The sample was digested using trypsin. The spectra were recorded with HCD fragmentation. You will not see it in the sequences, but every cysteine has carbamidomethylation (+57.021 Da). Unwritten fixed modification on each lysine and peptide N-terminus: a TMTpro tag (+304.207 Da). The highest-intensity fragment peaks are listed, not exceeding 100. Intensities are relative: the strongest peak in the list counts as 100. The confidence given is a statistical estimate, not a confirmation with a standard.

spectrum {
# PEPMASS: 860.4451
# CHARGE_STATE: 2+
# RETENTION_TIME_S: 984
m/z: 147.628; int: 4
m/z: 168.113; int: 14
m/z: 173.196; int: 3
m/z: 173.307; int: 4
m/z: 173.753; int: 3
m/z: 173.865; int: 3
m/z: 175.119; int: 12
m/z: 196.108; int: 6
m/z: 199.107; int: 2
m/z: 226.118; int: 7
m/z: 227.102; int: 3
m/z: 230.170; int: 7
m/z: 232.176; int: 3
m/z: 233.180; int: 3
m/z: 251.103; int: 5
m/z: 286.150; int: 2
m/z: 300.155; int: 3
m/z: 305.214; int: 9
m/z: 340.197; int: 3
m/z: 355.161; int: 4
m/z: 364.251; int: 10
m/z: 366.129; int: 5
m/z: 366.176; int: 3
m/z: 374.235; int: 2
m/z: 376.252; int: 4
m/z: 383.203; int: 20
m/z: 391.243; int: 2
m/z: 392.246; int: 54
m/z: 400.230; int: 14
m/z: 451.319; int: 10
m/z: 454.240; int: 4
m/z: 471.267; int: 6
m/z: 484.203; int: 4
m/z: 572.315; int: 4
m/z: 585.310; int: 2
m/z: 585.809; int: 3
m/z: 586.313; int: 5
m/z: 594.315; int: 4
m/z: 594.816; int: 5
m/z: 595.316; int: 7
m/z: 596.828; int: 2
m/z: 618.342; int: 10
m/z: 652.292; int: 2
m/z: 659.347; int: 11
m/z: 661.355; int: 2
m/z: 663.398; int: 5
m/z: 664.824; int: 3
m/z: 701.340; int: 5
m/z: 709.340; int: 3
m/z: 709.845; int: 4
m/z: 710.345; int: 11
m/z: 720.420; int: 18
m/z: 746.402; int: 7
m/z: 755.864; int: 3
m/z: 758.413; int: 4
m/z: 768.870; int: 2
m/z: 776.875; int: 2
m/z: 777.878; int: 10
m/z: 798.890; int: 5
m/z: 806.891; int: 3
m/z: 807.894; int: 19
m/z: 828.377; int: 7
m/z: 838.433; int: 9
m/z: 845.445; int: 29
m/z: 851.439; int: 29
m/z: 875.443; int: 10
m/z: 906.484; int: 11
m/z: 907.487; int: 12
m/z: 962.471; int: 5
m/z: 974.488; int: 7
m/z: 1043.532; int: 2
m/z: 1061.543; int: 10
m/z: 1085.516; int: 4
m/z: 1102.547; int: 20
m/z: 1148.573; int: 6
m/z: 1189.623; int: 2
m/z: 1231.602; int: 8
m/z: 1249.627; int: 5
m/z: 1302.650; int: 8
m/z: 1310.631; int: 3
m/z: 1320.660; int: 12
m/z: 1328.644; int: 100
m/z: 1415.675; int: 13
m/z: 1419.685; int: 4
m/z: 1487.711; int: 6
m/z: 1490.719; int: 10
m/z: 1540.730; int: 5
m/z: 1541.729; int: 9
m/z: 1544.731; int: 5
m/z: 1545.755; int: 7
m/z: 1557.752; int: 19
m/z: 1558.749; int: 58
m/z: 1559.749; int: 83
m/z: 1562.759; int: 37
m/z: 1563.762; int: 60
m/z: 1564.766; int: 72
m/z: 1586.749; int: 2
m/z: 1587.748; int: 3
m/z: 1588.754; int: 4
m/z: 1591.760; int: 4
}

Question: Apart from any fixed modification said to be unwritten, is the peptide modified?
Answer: No, nothing to report.

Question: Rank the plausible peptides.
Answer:
1) SPEQESVSTAPQR - very high, 99%

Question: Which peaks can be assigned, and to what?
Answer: {"175.119": "y1", "400.230": "y3", "471.267": "y4", "572.315": "y5", "659.347": "y6", "758.413": "y7", "845.445": "y8", "974.488": "y9", "1102.547": "y10", "1328.644": "y12", "664.824": "y12²⁺", "392.246": "b1", "618.342": "b3", "746.402": "b4", "875.443": "b5", "962.471": "b6", "1061.543": "b7", "1148.573": "b8", "1249.627": "b9", "1320.660": "b10", "286.150": "y2-NH3", "383.203": "y3-NH3", "454.240": "y4-NH3", "1085.516": "y10-NH3", "1310.631": "y12-H2O", "1043.532": "b7-H2O", "1302.650": "b10-H2O", "364.251": "a1", "851.439": "precursor-H2O²⁺", "355.161": "int. PEQ", "484.203": "int. PEQE", "305.214": "intact tag"}